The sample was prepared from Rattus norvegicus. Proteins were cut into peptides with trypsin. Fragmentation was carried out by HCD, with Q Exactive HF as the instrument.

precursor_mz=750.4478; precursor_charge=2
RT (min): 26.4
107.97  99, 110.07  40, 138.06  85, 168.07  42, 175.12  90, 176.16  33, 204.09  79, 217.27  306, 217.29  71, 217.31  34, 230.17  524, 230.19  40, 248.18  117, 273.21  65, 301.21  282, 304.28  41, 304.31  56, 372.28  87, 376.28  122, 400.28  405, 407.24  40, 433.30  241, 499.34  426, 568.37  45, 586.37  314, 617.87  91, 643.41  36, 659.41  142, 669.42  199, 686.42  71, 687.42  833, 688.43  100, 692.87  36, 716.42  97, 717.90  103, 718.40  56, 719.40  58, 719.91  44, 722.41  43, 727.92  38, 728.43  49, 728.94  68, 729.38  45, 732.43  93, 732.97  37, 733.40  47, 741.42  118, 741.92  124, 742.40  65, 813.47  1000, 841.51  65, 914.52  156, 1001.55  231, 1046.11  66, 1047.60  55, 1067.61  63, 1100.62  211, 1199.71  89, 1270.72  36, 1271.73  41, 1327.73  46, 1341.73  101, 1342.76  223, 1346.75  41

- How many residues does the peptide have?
  It contains 11 residues.

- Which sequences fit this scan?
  [TMT6plex]-AVVSTPGPEGK[TMT6plex]
Estimated probability: 99%
Close rivals: -

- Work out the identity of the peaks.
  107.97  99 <none>, 110.07  40 <none>, 138.06  85 <none>, 168.07  42 <none>, 175.12  90 <none>, 176.16  33 <none>, 204.09  79 <none>, 217.27  306 <none>, 217.29  71 <none>, 217.31  34 <none>, 230.17  524 <tag ion>, 230.19  40 <none>, 248.18  117 <none>, 273.21  65 <a1>, 301.21  282 <b1>, 304.28  41 <none>, 304.31  56 <none>, 372.28  87 <a2>, 376.28  122 <y1>, 400.28  405 <b2>, 407.24  40 <y6++>, 433.30  241 <y2>, 499.34  426 <b3>, 568.37  45 <b4-H2O>, 586.37  314 <b4>, 617.87  91 <none>, 643.41  36 <none>, 659.41  142 <none>, 669.42  199 <b5-H2O>, 686.42  71 <none>, 687.42  833 <none>, 688.43  100 <none>, 692.87  36 <none>, 716.42  97 <y5>, 717.90  103 <none>, 718.40  56 <none>, 719.40  58 <none>, 719.91  44 <none>, 722.41  43 <none>, 727.92  38 <none>, 728.43  49 <none>, 728.94  68 <none>, 729.38  45 <none>, 732.43  93 <none>, 732.97  37 <none>, 733.40  47 <none>, 741.42  118 <none>, 741.92  124 <none>, 742.40  65 <none>, 813.47  1000 <y6>, 841.51  65 <b7>, 914.52  156 <y7>, 1001.55  231 <y8>, 1046.11  66 <none>, 1047.60  55 <none>, 1067.61  63 <b9>, 1100.62  211 <y9>, 1199.71  89 <none>, 1270.72  36 <none>, 1271.73  41 <none>, 1327.73  46 <none>, 1341.73  101 <none>, 1342.76  223 <none>, 1346.75  41 <none>

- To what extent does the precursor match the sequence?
  Compared with the calculated m/z (750.4453), the error amounts to +3.3 ppm.

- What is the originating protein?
  Collagen alpha-1(XVIII) chain (Col18a1, A0A8I6GLR1), residues 1161 to 1171.